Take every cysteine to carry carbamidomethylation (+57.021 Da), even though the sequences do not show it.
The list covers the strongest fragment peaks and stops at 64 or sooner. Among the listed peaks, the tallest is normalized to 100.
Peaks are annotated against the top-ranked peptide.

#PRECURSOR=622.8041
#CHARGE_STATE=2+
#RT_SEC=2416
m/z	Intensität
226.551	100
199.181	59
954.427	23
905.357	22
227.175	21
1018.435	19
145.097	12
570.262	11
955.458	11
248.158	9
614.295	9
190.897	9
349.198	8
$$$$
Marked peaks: 905.36 -> y8, 1018.44 -> y9, 227.18 -> b2, 954.43 -> b8, 199.18 -> a2, 614.30 -> precursor-NH3²⁺
Candidate: LILGCM(ox)SYGSK
Confidence: 65%
Close rivals: IILGCM(ox)SYGSK, 20%

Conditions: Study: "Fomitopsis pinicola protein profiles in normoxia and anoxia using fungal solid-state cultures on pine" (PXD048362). The biological source of the sample is Fomitopsis pinicola. Protein cleavage by trypsin. MS/MS acquired on Orbitrap Exploris 480.